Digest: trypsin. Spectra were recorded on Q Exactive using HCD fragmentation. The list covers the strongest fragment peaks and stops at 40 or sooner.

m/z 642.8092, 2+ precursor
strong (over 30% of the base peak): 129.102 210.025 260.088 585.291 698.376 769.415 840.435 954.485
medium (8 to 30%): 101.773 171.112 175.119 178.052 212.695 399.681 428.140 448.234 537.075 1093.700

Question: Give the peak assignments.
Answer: 175.119 [y1+]; 260.088 [b3+]; 428.140 [b5-NH3+]; 448.234 [y3+]; 585.291 [y4+]; 698.376 [y5+]; 769.415 [y6+]; 954.485 [y8+]

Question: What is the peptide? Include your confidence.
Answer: SGDANAALHC[Carbamidomethyl]LR, 0.99

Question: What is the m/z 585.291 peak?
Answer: Identity of m/z 585.291: y4+ - the last 4 residues (HCLR), charge 1+.

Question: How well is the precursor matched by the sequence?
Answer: The m/z should be 642.8093 in theory, so the error is -0.2 ppm.